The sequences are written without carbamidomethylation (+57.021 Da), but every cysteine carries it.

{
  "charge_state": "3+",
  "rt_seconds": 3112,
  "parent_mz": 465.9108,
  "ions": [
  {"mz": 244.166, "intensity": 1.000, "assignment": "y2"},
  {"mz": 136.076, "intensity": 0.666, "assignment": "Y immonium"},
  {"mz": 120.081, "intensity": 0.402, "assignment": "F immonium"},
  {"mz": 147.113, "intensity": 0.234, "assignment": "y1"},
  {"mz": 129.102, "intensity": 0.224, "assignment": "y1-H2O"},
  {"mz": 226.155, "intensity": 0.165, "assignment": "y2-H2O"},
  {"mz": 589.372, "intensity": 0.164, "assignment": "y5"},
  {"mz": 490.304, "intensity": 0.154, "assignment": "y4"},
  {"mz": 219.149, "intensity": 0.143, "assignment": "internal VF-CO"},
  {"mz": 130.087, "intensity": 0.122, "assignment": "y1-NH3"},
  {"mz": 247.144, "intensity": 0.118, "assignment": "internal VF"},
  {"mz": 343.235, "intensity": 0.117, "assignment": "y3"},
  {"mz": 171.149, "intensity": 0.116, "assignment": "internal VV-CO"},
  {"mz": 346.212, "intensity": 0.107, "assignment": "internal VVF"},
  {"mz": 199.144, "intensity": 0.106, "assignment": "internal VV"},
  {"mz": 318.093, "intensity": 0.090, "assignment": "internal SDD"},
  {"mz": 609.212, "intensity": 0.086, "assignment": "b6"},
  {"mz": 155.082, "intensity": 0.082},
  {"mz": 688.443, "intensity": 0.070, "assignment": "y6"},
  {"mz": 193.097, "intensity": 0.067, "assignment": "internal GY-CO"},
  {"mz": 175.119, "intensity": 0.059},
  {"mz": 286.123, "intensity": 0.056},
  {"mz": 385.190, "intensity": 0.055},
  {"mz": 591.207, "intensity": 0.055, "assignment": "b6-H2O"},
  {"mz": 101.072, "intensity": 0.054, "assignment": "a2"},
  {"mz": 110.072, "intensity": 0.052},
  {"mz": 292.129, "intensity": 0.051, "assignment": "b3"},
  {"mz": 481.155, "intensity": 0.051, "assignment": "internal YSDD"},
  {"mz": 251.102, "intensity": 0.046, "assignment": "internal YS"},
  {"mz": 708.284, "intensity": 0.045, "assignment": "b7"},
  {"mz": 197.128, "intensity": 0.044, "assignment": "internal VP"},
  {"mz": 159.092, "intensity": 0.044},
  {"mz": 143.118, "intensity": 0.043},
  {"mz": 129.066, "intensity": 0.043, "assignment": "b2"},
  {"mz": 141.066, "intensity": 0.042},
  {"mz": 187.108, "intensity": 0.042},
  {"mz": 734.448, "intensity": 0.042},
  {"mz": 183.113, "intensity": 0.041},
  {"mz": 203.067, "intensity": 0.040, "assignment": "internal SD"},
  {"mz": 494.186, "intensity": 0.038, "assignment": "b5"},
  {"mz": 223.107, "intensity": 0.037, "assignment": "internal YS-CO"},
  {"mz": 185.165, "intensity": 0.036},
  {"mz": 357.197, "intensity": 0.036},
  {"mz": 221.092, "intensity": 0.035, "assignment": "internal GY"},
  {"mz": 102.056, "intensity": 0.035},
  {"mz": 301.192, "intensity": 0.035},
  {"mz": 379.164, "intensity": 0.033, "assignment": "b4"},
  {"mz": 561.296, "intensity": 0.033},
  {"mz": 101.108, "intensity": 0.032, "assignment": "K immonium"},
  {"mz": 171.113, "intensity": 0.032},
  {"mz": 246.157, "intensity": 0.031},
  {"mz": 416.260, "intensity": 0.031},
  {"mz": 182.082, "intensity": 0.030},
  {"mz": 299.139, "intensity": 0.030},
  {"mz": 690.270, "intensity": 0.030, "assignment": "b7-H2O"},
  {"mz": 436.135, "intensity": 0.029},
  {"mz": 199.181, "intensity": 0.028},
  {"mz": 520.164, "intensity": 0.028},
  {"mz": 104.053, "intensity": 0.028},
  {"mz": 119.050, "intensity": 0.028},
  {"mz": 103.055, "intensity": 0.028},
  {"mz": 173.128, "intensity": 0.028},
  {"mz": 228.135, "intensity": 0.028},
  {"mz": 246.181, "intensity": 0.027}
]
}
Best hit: AGYSDDVVVFVPK, 99%
Modifications: none
Chemical formula: C65H98N14O20
Calculated mass: 1394.7082 Da
Share of listed intensity explained: 81%
Cleavages seen: 11 of 12
Precursor neutral mass: 1394.711 Da

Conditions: Proteins were subjected to digestion with trypsin. Fragmentation was carried out by HCD.